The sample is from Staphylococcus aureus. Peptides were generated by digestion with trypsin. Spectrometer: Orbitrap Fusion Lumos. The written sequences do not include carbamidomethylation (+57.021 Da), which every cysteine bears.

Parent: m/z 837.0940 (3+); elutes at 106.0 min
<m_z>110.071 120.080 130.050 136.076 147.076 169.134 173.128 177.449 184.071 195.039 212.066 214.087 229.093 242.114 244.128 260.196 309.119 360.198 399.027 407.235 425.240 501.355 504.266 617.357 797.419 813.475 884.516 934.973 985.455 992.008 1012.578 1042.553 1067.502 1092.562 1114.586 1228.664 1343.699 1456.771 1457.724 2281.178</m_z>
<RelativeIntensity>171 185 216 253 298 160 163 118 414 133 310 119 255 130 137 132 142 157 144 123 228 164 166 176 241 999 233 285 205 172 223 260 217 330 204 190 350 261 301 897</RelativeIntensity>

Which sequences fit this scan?
NNPTTIAGFHLDTDQAPVLDELK
Reliability: 0.99

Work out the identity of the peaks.
| m/z | ion |
|---|---|
| 260.196 | y2 |
| 504.266 | y4 |
| 617.357 | y5 |
| 813.475 | y7 |
| 407.235 | y7++ |
| 884.516 | y8 |
| 1012.578 | y9 |
| 1228.664 | y11 |
| 1456.771 | y13 |
| 797.419 | y14++ |
| 934.973 | y17++ |
| 1092.562 | y20++ |
| 2281.178 | y21 |
| 229.093 | b2 |
| 244.128 | y4-NH3++ |
| 212.066 | b2-NH3 |
| 309.119 | b3-NH3 |
| 425.240 | PVLD internal |
| 110.071 | immonium H |
| 120.080 | immonium F |

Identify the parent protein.
Glucosamine-6-phosphate isomerase (TMSFP482_17510, A0A5S9C4L5), residues 28 to 50 (other genes whose proteins hold it: 5).

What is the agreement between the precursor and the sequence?
theoretical_mz=837.0905; error=+4.2 ppm.

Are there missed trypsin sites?
Missed cleavages: none.

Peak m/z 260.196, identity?
The ion y2 accounts for m/z 260.196: the last 2 residues (LK), charge 1+.